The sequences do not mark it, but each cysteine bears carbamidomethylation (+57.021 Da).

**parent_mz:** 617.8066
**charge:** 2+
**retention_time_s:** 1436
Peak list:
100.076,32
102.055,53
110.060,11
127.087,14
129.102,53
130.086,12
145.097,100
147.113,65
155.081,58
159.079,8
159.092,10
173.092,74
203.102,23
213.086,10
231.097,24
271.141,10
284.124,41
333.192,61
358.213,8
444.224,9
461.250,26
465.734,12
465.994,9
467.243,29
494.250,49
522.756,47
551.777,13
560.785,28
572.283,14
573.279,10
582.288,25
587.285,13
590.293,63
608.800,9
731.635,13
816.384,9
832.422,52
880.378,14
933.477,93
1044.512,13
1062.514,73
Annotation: 147.11 (y1); 333.19 (y2); 461.25 (y3); 590.29 (y4); 933.48 (y6); 467.24 (y6^2); 1062.51 (y7); 582.29 (y8^2); 173.09 (b2); 129.10 (y1-H2O); 130.09 (y1-NH3); 444.22 (y3-NH3); 572.28 (y4-H2O); 1044.51 (y7-H2O); 522.76 (y7-H2O^2); 573.28 (y8-H2O^2); 155.08 (b2-H2O); 284.12 (b3-H2O); 145.10 (a2); 608.80 (parent-H2O^2); 203.10 (TE-CO internal); 213.09 (TE-H2O internal); 231.10 (TE internal); 102.06 (E immonium); 159.09 (W immonium)
Possible sequences:
1. ATETK[GG]EQWK (firm)
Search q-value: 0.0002 | Taxon: Mus musculus | Observed mass: 1233.599 Da | Residues the ladder does not order: T4-K5

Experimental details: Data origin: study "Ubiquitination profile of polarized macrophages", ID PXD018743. Sampled organism(s): Mus musculus. The sample: material: macrophages; treatment: interleukin-4; extract: K-ε-GG ubiquitin remnant peptide enrichment. The enzyme used for digestion was trypsin. Fragmentation was carried out by HCD, with Q Exactive as the instrument.